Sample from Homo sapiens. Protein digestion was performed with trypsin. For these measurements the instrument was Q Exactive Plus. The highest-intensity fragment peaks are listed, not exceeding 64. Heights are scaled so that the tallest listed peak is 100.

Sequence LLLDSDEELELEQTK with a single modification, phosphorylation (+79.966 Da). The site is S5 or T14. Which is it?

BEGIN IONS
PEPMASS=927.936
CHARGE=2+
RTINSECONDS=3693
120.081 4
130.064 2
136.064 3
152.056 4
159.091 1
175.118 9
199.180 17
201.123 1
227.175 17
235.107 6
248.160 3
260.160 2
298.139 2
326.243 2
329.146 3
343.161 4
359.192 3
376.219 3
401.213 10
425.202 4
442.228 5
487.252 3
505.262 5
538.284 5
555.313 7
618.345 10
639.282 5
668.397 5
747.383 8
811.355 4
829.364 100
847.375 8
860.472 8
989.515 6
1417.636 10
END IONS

On the basis of y5 at 618.345, y6 at 747.383 and y7 at 860.472, the site that fits is S5, not T14. Site: S5. Peptide: LLLDS(ph)DEELELEQTK.

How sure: high, 99%
Fragment ions: {"199.180": "a2", "227.175": "b2", "248.160": "y2", "359.192": "y3-NH3", "376.219": "y3", "487.252": "y4-H2O", "505.262": "y4", "618.345": "y5", "747.383": "y6", "860.472": "y7", "989.515": "y8", "1417.636": "y12-H3PO4"}